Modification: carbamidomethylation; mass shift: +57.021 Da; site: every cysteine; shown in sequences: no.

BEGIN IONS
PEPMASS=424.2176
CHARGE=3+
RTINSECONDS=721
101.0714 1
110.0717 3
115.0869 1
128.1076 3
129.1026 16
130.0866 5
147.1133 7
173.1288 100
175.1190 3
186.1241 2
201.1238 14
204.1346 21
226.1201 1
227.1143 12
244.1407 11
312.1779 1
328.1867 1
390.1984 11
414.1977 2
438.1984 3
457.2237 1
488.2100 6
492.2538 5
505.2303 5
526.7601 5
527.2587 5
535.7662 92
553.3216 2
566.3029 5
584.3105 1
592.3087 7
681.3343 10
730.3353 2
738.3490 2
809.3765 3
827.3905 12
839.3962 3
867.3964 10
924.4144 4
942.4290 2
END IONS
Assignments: 101.0714 is imm. Q | 129.1026 is y1-H2O+ | 130.0866 is y1-NH3+ | 147.1133 is y1+ | 173.1288 is a2+ | 186.1241 is y2-H2O+ | 201.1238 is b2+ | 204.1346 is y2+ | 226.1201 is int PQ | 244.1407 is int SR | 390.1984 is y4+ | 414.1977 is y8++ | 438.1984 is int PPQD | 492.2538 is y9++ | 505.2303 is y5+ | 526.7601 is y10-H2O++ | 527.2587 is y10-H2O++ iso1 | 535.7662 is y10++ | 592.3087 is y11++ | 730.3353 is y7+ | 809.3765 is y8-H2O+ | 827.3905 is y8+
Likeliest peptide: SLSRPPQDGEGK 99%
Molecular formula: C52H87N17O20; Share of listed intensity explained: 82%; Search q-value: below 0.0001; Protein match: CSD domain-containing protein (NEZAVI_LOCUS5619, A0A9P0EF43); Location: 223-234; Taxon: Nezara viridula; Precursor neutral mass: 1269.631 Da; Order not shown by the fragments: P6-Q7, G9-E10

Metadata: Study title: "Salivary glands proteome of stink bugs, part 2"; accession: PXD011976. The sample comes from Nezara viridula. Digestion protease: trypsin. The experiment used Q Exactive Plus as its mass spectrometer.